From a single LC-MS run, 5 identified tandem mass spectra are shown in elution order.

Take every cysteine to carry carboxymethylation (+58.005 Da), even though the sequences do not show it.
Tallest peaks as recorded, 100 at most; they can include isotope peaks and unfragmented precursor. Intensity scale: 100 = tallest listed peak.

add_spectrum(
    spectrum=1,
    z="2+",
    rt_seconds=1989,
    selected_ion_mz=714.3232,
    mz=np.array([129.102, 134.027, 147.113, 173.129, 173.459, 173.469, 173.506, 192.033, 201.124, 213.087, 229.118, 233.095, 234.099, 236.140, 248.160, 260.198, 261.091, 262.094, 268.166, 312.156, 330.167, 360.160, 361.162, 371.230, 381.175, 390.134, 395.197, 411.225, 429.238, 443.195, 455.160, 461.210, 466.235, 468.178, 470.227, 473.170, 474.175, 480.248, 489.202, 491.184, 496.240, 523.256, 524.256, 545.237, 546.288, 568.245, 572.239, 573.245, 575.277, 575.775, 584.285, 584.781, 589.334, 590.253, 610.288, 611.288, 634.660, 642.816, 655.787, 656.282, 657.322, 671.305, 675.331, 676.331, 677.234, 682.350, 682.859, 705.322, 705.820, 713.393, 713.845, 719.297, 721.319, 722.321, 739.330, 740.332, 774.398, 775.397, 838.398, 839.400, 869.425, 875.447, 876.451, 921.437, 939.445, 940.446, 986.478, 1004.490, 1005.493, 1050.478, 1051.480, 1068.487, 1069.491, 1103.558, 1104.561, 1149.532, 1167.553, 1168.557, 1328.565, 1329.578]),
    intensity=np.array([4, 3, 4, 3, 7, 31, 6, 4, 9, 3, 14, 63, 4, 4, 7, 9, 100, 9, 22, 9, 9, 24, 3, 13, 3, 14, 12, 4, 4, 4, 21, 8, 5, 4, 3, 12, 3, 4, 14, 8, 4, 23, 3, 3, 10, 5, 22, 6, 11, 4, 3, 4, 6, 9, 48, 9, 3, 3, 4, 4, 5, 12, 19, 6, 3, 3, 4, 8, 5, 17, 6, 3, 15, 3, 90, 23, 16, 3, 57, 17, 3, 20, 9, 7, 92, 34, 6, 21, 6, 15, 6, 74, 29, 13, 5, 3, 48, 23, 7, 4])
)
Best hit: VCVETVESGAM[Oxidation]TK
Estimated confidence: very high
Modified residues: oxidation on M11
Measured neutral mass: 1426.632 Da
What each peak is: 147.113 is y1+; 248.160 is y2+; 395.197 is y3+; 466.235 is y4+; 523.256 is y5+; 610.288 is y6+; 739.330 is y7+; 838.398 is y8+; 939.445 is y9+; 470.227 is y9++; 1068.487 is y10+; 1167.553 is y11+; 584.285 is y11++; 1328.565 is y12+; 261.091 is b2+; 360.160 is b3+; 489.202 is b4+; 590.253 is b5+; 129.102 is y1-H2O+; 546.288 is y6-CH4SO+; 675.331 is y7-CH4SO+; 721.319 is y7-H2O+; 774.398 is y8-CH4SO+; 875.447 is y9-CH4SO+; 921.437 is y9-H2O+; 1004.490 is y10-CH4SO+; 1050.478 is y10-H2O+; 1103.558 is y11-CH4SO+; 575.277 is y11-H2O++; 655.787 is y12-H2O++; 656.282 is y12-NH3++; 572.239 is b5-H2O+; 671.305 is b6-H2O+; 233.095 is a2+; 461.210 is a4+; 705.322 is precursor-H2O++; 173.129 is int. TV-CO; 201.124 is int. TV; 229.118 is int. VE; 312.156 is int. VET-H2O; 330.167 is int. VET; 390.134 is int. CVE; 429.238 is int. VETV; 491.184 is int. CVET; 234.099 is a2+ 13C; 262.094 is b2+ 13C; 361.162 is b3+ 13C; 524.256 is y5+ 13C; 573.245 is b5-H2O+ 13C; 575.775 is y11-H2O++ 13C; 584.781 is y11++ 13C; 611.288 is y6+ 13C; 676.331 is y7-CH4SO+ 13C; 705.820 is precursor-H2O++ 13C; 722.321 is y7-H2O+ 13C; 740.332 is y7+ 13C; 775.397 is y8-CH4SO+ 13C; 839.400 is y8+ 13C; 876.451 is y9-CH4SO+ 13C; 940.446 is y9+ 13C; 1005.493 is y10-CH4SO+ 13C; 1051.480 is y10-H2O+ 13C; 1069.491 is y10+ 13C; 1104.561 is y11-CH4SO+ 13C; 1168.557 is y11+ 13C; 1329.578 is y12+ 13C

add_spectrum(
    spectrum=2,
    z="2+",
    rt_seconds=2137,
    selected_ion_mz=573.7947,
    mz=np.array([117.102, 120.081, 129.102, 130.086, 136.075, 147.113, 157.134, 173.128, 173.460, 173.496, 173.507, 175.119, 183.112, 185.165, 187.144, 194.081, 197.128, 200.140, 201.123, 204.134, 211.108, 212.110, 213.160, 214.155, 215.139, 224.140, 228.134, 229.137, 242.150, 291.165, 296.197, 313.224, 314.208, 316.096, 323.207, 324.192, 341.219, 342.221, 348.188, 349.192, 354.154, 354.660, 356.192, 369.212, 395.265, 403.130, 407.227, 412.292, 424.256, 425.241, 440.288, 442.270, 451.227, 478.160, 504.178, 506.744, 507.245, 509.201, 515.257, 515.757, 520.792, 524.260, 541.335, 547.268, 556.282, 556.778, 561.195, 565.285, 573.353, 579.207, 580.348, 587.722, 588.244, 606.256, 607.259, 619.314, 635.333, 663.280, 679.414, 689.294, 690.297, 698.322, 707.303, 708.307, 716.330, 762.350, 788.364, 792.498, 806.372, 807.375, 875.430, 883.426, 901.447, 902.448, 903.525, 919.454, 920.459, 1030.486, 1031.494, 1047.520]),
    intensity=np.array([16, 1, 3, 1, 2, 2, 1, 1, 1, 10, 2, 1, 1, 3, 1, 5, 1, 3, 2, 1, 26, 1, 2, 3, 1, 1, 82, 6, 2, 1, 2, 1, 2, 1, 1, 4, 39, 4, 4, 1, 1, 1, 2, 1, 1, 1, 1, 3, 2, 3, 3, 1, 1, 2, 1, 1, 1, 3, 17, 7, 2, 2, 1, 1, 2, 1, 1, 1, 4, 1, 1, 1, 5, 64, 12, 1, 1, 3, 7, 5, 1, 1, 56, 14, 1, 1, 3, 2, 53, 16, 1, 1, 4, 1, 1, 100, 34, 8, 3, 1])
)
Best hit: VQLVTPCGSGK
Estimated confidence: very high
Modified residues: only the fixed ones
Measured neutral mass: 1145.575 Da
What each peak is: 147.113 is y1+; 204.134 is y2+; 291.165 is y3+; 348.188 is y4+; 509.201 is y5+; 606.256 is y6+; 707.303 is y7+; 354.154 is y7++; 806.372 is y8+; 919.454 is y9+; 1047.520 is y10+; 524.260 is y10++; 228.134 is b2+; 341.219 is b3+; 440.288 is b4+; 541.335 is b5+; 129.102 is y1-H2O+; 130.086 is y1-NH3+; 588.244 is y6-H2O+; 689.294 is y7-H2O+; 788.364 is y8-H2O+; 901.447 is y9-H2O+; 451.227 is y9-H2O++; 1030.486 is y10-NH3+; 515.257 is y10-H2O++; 211.108 is b2-NH3+; 323.207 is b3-H2O+; 324.192 is b3-NH3+; 200.140 is a2+; 313.224 is a3+; 412.292 is a4+; 565.285 is precursor-NH3++; 173.128 is int. VT-CO; 183.112 is int. VT-H2O; 185.165 is int. LV-CO; 201.123 is int. VT; 213.160 is int. LV; 214.155 is int. QL-CO; 242.150 is int. QL; 296.197 is int. LVT-H2O; 314.208 is int. LVT; 316.096 is int. PCG; 403.130 is int. PCGS; 212.110 is b2-NH3+ 13C; 229.137 is b2+ 13C; 342.221 is b3+ 13C; 349.192 is y4+ 13C; 515.757 is y10-H2O++ 13C; 607.259 is y6+ 13C; 690.297 is y7-H2O+ 13C; 708.307 is y7+ 13C; 807.375 is y8+ 13C; 902.448 is y9-H2O+ 13C; 920.459 is y9+ 13C; 1031.494 is y10-NH3+ 13C

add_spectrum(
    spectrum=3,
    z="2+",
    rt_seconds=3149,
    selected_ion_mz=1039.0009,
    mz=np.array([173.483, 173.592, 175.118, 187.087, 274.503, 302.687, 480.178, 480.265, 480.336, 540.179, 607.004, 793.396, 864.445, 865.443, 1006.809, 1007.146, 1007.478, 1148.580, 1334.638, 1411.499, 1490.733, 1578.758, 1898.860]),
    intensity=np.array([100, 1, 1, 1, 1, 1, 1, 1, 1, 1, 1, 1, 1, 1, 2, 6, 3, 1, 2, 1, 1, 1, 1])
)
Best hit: EELQSGVDAGNIAAQQYQR
Estimated confidence: high
Modified residues: none
Measured neutral mass: 2075.987 Da
What each peak is: 175.118 is y1+; 793.396 is y6+; 1148.580 is y10+; 1334.638 is y12+; 1490.733 is y14+

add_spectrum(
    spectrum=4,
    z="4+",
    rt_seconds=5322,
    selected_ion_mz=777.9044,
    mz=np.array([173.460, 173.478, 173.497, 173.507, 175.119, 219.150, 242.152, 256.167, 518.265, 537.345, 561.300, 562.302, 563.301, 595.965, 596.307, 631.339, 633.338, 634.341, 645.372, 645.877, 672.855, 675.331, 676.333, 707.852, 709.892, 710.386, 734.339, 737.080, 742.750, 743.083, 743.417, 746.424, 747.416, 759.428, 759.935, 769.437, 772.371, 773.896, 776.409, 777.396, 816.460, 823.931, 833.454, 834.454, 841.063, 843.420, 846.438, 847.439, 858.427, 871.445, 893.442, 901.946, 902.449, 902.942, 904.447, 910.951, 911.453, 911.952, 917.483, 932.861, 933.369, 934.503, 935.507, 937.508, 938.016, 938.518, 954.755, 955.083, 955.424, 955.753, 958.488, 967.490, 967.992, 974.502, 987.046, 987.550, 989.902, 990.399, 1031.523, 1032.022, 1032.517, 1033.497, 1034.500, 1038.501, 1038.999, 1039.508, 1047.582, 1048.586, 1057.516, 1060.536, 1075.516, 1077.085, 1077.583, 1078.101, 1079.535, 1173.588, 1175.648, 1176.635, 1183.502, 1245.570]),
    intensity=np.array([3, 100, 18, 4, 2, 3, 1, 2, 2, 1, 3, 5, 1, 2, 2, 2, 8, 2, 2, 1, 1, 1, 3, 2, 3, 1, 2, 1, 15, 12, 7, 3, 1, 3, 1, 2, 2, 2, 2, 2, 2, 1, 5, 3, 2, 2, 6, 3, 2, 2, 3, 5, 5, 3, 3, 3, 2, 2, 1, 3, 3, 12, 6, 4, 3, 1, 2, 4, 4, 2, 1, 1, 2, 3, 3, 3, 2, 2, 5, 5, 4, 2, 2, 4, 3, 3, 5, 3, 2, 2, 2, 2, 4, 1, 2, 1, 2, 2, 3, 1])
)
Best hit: LDKFAAEHTIFASNTSSLQITSLANATTR
Estimated confidence: high
Modified residues: none
Source protein: Hydroxyacyl-coenzyme A dehydrogenase, mitochondrial (HADH, P00348)
Measured neutral mass: 3107.588 Da
What each peak is: 175.119 is y1+; 562.302 is y5+; 633.338 is y6+; 746.424 is y7+; 833.454 is y8+; 934.503 is y9+; 1047.582 is y10+; 1175.648 is y11+; 672.855 is b12++; 823.931 is b15++; 910.951 is b17++; 967.490 is b18++; 1031.523 is b19++; 917.483 is y9-NH3+; 707.852 is b13-NH3++; 858.427 is b16-H2O++; 901.946 is b17-H2O++; 958.488 is b18-H2O++; 1173.588 is b22-NH3++; 563.301 is y5+ 13C; 634.341 is y6+ 13C; 834.454 is y8+ 13C; 902.449 is b17-H2O++ 13C; 902.942 is b17-H2O++ 13C2; 911.453 is b17++ 13C; 911.952 is b17++ 13C2; 935.507 is y9+ 13C; 967.992 is b18++ 13C; 1032.022 is b19++ 13C; 1032.517 is b19++ 13C2; 1048.586 is y10+ 13C

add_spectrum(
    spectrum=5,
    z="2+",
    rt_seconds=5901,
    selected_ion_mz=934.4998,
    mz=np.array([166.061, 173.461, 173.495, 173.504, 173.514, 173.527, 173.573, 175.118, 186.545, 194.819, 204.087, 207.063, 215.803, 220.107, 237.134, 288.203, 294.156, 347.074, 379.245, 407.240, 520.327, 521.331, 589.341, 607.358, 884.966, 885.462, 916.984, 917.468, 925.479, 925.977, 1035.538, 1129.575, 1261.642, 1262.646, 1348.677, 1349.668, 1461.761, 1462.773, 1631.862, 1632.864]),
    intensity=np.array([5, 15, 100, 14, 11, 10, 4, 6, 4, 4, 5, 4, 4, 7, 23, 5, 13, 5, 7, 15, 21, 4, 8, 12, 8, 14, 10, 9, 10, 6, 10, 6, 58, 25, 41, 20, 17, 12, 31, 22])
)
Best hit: VHGLLSPEGTEALFELR
Estimated confidence: very high
Modified residues: none
Measured neutral mass: 1866.985 Da
What each peak is: 175.118 is y1+; 288.203 is y2+; 1035.538 is y9+; 1261.642 is y11+; 1348.677 is y12+; 1461.761 is y13+; 1631.862 is y15+; 884.966 is y16++; 237.134 is b2+; 294.156 is b3+; 407.240 is b4+; 520.327 is b5+; 607.358 is b6+; 589.341 is b6-H2O+; 379.245 is a4+; 521.331 is b5+ 13C; 885.462 is y16++ 13C; 1262.646 is y11+ 13C; 1462.773 is y13+ 13C; 1632.864 is y15+ 13C

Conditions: The specimen is from Sus scrofa. The sample: material: vocal fold; treatment: native (not decellularized). Digested with trypsin. Measured on Orbitrap Fusion.